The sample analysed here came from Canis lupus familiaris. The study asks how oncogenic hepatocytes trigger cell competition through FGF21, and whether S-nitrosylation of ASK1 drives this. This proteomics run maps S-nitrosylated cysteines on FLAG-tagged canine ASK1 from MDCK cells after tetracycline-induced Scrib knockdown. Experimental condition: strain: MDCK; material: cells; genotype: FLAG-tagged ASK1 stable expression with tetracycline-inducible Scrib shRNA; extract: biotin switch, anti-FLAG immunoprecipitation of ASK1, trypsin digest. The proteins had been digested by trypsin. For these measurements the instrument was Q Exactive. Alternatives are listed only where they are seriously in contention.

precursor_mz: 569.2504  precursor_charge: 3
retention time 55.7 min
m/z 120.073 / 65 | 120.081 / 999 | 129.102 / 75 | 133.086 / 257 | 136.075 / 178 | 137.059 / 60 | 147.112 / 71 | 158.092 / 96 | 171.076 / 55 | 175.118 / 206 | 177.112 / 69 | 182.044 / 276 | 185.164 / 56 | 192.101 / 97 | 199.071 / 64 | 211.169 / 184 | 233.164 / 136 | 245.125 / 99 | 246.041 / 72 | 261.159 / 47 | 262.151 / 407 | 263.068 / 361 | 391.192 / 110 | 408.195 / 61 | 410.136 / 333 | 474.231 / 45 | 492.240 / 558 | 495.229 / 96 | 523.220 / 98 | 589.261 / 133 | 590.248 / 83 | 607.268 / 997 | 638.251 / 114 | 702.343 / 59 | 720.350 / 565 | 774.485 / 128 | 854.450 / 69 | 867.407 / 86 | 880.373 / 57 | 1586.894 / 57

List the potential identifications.
DM[Oxidation]FLDSNFLDTESR
Confidence: very strong

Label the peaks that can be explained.
F immonium (120.081), y(1)-NH3 (158.092), y(1) (175.118), b(2)-CH4SO (199.071), internal FL-CO (233.164), y(2)-NH3 (245.125), internal FL (261.159), y(2) (262.151), b(2) (263.068), y(3) (391.192), internal M[Oxidation]FL (408.195), b(3) (410.136), y(4)-H2O (474.231), y(4) (492.240), a(4) (495.229), b(4) (523.220), y(5)-H2O (589.261), y(5) (607.268), b(5) (638.251), y(6)-H2O (702.343), y(6) (720.350)

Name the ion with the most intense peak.
m/z 120.081 is identified as F immonium, representing the immonium ion of phenylalanine.

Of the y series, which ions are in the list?
y1, y2, y3, y4, y5 and y6.